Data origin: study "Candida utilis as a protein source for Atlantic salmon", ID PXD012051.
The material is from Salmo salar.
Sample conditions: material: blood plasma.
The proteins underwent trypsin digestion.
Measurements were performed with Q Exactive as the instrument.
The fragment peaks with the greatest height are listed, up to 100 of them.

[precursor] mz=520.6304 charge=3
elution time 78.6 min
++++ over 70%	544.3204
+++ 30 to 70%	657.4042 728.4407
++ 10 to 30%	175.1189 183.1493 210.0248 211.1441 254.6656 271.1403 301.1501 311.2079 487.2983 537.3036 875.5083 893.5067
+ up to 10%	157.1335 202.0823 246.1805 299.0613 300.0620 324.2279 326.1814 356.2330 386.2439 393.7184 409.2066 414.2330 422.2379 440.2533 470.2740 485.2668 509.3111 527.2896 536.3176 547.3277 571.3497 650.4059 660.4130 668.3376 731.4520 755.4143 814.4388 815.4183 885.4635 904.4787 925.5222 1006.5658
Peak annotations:
mz,ion
544.32,y5
657.40,y6
728.44,y7
175.12,y1
875.51,y8
183.15,internal PI-28
211.14,internal PI
487.30,y4
271.14,internal GNV
326.18,b3-18
536.32,b5-18
668.34,b6-17
527.29,y5-17
470.27,y4-17
885.46,b8-18
356.23,y3-17
815.42,b7-17
Suggested sequence: QSKPIMFALGNVVR
Match probability: 99%
Could also be: none found
Modifications: none; Chemical formula: C70H118N20O18S; Monoisotopic mass: 1558.8654 Da; Bonds covered: 6 of 13; From protein: Apolipoprotein B-100 (LOC106571178, A0A1S3M854); Location: 427-440; Precursor neutral mass: 1558.869 Da; Order taken from the database: Q1-M6, N11-V13